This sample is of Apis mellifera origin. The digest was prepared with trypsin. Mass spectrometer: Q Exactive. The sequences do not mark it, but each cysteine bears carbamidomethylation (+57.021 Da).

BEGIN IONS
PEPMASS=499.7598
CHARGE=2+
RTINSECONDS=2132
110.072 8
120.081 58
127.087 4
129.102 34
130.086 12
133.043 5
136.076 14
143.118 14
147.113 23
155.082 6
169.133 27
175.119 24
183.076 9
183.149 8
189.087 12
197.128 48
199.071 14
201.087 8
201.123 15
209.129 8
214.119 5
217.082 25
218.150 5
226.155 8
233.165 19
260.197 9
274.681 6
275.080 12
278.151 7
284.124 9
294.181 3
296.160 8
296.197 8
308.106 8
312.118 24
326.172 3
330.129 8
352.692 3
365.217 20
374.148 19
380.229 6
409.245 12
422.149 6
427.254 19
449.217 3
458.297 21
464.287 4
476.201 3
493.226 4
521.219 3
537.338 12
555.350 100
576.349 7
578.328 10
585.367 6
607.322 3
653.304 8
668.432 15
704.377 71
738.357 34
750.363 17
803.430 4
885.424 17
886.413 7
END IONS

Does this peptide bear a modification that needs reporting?
No, none to report.

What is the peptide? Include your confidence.
- IFCNVFAK, 99%

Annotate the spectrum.
120.08 [Imm-F], 129.10 [y1-18], 130.09 [y1-17], 133.04 [Imm-C(cam)], 147.11 [y1], 201.12 [y2-17], 218.15 [y2], 233.17 [a2], 365.22 [y3], 374.15 [int. CNV], 422.15 [int. FCN], 464.29 [y4], 521.22 [int. FCNV], 578.33 [y5], 738.36 [y6], 885.42 [y7]